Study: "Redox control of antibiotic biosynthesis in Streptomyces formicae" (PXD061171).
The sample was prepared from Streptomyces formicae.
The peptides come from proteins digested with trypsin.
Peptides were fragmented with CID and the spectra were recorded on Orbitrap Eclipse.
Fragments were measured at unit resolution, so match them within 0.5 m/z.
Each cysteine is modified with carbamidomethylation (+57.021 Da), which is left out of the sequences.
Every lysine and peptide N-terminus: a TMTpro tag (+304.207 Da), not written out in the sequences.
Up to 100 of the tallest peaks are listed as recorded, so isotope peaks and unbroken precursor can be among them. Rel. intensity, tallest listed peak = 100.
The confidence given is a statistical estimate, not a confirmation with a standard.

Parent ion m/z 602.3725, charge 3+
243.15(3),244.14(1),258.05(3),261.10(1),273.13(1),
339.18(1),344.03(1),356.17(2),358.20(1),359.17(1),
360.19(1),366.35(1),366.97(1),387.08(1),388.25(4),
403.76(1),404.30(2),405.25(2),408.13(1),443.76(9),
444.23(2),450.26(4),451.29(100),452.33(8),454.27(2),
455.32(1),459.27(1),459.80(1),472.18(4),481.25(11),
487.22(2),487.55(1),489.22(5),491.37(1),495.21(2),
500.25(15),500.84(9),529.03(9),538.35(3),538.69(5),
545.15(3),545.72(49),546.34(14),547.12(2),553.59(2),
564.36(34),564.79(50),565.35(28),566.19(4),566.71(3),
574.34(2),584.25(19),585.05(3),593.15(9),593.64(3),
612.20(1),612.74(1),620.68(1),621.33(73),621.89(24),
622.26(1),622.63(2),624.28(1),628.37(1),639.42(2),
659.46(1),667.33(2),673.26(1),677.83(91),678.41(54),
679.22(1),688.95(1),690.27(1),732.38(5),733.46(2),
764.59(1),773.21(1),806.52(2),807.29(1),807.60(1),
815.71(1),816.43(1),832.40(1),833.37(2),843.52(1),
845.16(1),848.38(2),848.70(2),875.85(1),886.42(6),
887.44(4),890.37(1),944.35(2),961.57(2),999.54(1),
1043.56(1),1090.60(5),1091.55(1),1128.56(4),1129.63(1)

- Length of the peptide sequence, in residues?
  Length: 10 residues.

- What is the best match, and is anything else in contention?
  PQNELLELLK, probability 99%

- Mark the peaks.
  m/z 451.29: y1
m/z 564.36: y2
m/z 886.42: b5
m/z 443.76: b5++
m/z 500.25: b6++
m/z 1128.56: b7
m/z 564.79: b7++
m/z 621.33: b8++
m/z 677.83: b9++
m/z 546.34: y2-H2O
m/z 452.33: y1 isotope
m/z 887.44: b5 isotope
m/z 1129.63: b7 isotope

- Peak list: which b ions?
  b5, b6, b7, b8 and b9.